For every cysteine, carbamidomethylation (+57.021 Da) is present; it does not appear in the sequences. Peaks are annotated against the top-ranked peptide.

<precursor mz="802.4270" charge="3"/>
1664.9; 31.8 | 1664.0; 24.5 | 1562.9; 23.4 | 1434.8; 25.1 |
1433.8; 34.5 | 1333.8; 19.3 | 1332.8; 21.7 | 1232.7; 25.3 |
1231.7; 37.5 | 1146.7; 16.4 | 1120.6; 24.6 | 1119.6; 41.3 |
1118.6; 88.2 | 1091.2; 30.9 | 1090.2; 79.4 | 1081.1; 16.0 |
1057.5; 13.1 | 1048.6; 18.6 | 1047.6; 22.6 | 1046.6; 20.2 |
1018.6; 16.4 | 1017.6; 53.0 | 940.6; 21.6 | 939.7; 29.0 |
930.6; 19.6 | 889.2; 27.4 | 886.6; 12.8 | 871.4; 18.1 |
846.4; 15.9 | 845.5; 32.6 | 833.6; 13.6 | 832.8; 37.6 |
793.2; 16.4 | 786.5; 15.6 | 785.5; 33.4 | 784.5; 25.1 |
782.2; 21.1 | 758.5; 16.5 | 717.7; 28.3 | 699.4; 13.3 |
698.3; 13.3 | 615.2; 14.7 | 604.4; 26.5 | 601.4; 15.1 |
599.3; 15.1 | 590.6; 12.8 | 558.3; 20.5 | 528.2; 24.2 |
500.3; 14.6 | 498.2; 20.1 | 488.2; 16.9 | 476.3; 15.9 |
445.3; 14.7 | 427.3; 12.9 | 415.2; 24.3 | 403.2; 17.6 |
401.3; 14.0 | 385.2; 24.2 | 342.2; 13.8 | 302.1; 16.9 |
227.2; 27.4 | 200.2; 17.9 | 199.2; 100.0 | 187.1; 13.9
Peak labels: 476.3 is y4, 604.4 is y5, 845.5 is y8, 1017.6 is y10, 1118.6 is y11, 1231.7 is y12, 1332.8 is y13, 445.3 is y13^3, 1433.8 is y14, 717.7 is y14^2, 1562.9 is y15, 782.2 is y15^2, 1664.0 is y16, 832.8 is y16^2, 889.2 is y17^2, 939.7 is y18^2, 1090.2 is y21^2, 1146.7 is y22^2, 227.2 is b2, 342.2 is b3, 528.2 is b5, 930.6 is y18-H2O^2, 1081.1 is y21-H2O^2, 199.2 is a2, 500.3 is a5, 846.4 is y8+i, 1018.6 is y10+i, 1119.6 is y11+i, 1232.7 is y12+i, 1333.8 is y13+i, 1434.8 is y14+i
Possible sequences:
- IIDGETLTETTITGDGAIKDTLK, 0.99
Modified residues: none; Molecular formula: C103H177N25O40; Calculated mass: 2404.2585 Da; Precursor error: +0.3 ppm; Explained intensity: 61%; Backbone bonds with an ion: 15 of 22; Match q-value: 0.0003; Measured neutral mass: 2404.259 Da

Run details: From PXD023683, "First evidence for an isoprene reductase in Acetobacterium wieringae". Pooled cell aggregates bead-beaten, 30 kDa filter washed, FASP with DTT/iodoacetamide and trypsin; nanoLC C18 30 min gradient, Orbitrap Fusion Lumos positive ESI data-dependent acquisition, label-free. Experimental condition: organism: enrichment culture (Acetobacterium wieringae and Comamonas sp.); material: cells; medium: H2/bicarbonate minimal medium; treatment: isoprene; time: 10 days. The digesting enzyme was trypsin. Instrument: Orbitrap Fusion Lumos, HCD. The fragment scans are low resolution (about ±0.5 m/z).